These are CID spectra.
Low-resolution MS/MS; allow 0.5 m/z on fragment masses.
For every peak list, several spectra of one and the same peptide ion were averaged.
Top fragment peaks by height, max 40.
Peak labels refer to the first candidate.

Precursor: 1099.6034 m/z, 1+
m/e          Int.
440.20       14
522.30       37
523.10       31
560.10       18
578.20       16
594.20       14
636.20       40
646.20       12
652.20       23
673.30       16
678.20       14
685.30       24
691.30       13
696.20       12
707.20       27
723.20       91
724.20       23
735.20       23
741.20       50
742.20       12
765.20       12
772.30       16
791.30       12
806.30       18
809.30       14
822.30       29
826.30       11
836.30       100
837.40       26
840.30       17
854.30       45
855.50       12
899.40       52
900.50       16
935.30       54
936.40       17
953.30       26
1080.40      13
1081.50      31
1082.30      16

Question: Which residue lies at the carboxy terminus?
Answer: The residue is lysine (K).

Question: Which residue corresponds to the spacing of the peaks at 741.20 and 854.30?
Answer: The two peaks differ by 113.10; this matches leucine or isoleucine (L/I), residue mass 113.08.

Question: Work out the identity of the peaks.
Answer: y4 (522.30) | b5-H2O (560.10) | b5 (578.20) | y5 (685.30) | b6-H2O (723.20) | b6-H2O isotope (724.20) | b6 (741.20) | b6 isotope (742.20) | a7 (826.30) | b7-H2O (836.30) | b7-H2O isotope (837.40) | b7 (854.30) | y7 (899.40) | y7 isotope (900.50) | b8-H2O (935.30) | b8-H2O isotope (936.40) | b8 (953.30) | precursor-H2O (1081.50)

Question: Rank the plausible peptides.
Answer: AETLYYIVK
P(correct): 99%

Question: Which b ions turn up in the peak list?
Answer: b5, b6, b7 and b8.

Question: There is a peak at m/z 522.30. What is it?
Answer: Ion: y4. m/z: 522.30. Corresponds to the last 4 residues (YIVK), charge 1+.

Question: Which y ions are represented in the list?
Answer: y4, y5 and y7.

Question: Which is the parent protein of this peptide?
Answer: DNA-binding transcriptional dual regulator CRP (crp, P0ACJ8), residues 37 to 45.